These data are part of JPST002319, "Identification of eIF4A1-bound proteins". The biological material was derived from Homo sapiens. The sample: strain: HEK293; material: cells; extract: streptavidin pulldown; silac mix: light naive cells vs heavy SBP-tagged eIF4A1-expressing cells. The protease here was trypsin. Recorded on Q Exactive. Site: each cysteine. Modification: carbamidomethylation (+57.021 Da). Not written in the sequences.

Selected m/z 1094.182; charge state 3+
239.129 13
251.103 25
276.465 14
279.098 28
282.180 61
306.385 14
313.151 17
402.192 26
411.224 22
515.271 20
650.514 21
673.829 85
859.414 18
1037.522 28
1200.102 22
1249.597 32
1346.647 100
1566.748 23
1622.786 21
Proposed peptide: DYLGDFIEHYAQLGPSQPPDLAQAQDEPR[+10.0083] (60%)
Measured neutral mass: 3279.524 Da
Identified fragments:
251.103: a2
279.098: b2
282.180: y2
313.151: int PSQ
411.224: y3
673.829: y12++
1037.522: y9
1249.597: y11
1346.647: y12